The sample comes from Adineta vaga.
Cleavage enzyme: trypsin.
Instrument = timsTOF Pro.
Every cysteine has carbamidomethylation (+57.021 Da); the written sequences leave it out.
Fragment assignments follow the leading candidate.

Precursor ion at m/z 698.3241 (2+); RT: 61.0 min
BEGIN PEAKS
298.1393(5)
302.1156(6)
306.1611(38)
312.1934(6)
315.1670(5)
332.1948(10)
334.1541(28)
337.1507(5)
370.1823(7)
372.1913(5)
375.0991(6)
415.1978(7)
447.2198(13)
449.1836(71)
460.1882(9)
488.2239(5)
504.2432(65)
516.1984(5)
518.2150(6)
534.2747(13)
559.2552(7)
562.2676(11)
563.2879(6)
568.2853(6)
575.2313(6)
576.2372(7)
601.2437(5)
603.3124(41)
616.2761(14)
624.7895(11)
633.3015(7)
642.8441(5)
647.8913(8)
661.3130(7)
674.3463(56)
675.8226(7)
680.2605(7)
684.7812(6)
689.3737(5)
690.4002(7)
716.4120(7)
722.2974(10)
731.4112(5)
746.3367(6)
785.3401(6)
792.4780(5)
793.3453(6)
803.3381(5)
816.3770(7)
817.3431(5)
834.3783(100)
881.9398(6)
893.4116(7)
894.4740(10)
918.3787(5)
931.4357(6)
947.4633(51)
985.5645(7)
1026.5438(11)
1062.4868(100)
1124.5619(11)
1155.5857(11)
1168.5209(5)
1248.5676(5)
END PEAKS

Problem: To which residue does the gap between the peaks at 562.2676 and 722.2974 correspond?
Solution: A difference of 160.0298 is observed; it matches cysteine (C) with carbamidomethylation, residue mass 160.0306.

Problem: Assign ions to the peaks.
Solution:
mz,ion
1062.4868,y10
834.3783,y8
449.1836,b3
504.2432,y5
674.3463,y7
947.4633,y9
603.3124,y6
306.1611,a2
334.1541,b2
616.2761,y11-NH3++
534.2747,a4
447.2198,y4
624.7895,y11++
562.2676,b4
332.1948,y3
722.2974,b5
460.1882,int DLCA
415.1978,int WDL
816.3770,y8-H2O
575.2313,int WDLC
793.3453,b6
302.1156,int WD
315.1670,y3-NH3
1248.5676,y11
817.3431,y8-NH3

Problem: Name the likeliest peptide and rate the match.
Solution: FWDLCAVGDANK
Probability correct: 0.99
Lower-ranked matches: -

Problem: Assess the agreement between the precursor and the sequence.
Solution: theoretical_mz=698.3217; error=+3.4 ppm.

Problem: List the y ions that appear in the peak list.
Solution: y3, y4, y5, y6, y7, y8, y9, y10 and y11.